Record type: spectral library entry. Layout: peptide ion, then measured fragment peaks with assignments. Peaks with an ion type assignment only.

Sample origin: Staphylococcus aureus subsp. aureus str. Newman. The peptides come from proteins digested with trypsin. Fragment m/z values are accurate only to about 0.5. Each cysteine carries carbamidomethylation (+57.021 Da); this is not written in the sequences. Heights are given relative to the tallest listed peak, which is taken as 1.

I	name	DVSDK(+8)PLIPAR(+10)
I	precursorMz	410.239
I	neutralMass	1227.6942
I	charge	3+
#peak_mz | height | label
185.20 | 0.07 | y1
187.17 | 0.15 | a2
215.10 | 0.10 | b2
277.29 | 0.04 | b5²⁺
284.24 | 0.04 | b3-H2O
353.30 | 0.33 | y3
438.91 | 0.15 | b8²⁺
507.90 | 1.00 | y9²⁺
523.03 | 0.12 | b10²⁺
557.47 | 0.12 | y10²⁺
763.53 | 0.09 | b7
876.69 | 0.06 | b8
Confidence: 0.99